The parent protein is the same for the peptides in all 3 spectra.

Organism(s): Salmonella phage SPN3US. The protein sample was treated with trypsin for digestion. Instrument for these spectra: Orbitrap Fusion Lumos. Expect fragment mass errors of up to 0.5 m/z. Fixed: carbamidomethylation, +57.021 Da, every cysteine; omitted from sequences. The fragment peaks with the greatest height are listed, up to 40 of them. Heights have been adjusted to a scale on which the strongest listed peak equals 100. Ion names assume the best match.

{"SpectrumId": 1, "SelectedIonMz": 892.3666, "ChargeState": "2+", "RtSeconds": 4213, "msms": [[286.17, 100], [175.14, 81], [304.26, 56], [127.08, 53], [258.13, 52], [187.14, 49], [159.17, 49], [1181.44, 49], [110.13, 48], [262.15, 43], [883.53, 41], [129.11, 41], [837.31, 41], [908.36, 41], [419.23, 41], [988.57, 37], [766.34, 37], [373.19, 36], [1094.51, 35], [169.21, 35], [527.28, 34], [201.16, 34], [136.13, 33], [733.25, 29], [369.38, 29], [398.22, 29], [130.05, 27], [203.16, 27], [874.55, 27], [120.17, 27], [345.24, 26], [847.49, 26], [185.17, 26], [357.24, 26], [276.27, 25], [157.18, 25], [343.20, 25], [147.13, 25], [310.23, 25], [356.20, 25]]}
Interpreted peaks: y1-H2O 157.18; immonium W 159.17; y1 175.14; a2 258.13; b2 286.17; y2 304.26; b3 357.24; y3 419.23; y6 766.34; y7 837.31; prec-H2O++ 883.53; y8 908.36; y10 1094.51; y11 1181.44
Assignment: VWADMSGEAAMTDDER
Est. probability: 99%

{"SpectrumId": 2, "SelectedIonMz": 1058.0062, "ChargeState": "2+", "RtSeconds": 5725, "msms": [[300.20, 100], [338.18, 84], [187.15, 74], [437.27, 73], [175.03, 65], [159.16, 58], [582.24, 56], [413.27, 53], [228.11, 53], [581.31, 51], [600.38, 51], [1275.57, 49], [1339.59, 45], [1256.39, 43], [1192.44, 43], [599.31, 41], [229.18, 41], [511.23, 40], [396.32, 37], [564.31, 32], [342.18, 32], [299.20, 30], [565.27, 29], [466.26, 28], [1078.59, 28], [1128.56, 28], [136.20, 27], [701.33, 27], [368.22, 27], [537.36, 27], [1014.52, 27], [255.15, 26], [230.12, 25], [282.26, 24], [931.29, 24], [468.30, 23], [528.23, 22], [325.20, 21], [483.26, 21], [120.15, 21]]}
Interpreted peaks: immonium F 120.15; immonium Y 136.20; a2 159.16; y1 175.03; b2 187.15; b3-H2O 282.26; b3 300.20; y2 338.18; b4-H2O 396.32; y3 437.27; b5-NH3 511.23; b5 528.23; b6-H2O 581.31; y4-H2O or b6-NH3 582.24; b6 599.31; y4 600.38; y5 701.33; y16++ 1014.52; y9 1256.39
Assignment: SVLNNALFNFM[Oxidation]M[Oxidation]TYVYR
Est. probability: 99%

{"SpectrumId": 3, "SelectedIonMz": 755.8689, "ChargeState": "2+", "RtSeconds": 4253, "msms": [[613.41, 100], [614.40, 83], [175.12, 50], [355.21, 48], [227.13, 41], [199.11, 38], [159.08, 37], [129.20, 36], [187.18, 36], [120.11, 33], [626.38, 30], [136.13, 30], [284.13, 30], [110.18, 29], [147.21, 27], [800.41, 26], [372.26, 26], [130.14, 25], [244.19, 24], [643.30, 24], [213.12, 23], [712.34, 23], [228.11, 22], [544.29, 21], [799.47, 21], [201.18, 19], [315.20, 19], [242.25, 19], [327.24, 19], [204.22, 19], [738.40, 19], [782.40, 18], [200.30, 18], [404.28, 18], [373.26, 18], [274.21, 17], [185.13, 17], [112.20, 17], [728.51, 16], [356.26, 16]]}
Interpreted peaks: b1 112.20; immonium W 159.08; y1 175.12; y2 274.21; a3 327.24; b3 355.21; b3 iso1 356.26; y5 613.41; b6 712.34; b7-NH3 or y7-NH3 782.40; y7 799.47
Assignment: [Gln->pyro-Glu]-QGWQDNSVPELVR
Est. probability: 99%

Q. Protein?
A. Putative tail sheath protein (SPN3US_0256, G5DEZ9).

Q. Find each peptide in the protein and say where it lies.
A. QGWQDNSVPELVR (15-27), SVLNNALFNFMMTYVYR (580-596), VWADMSGEAAMTDDER (601-616).

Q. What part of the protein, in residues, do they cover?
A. covered=46; length=681 residues; coverage=7%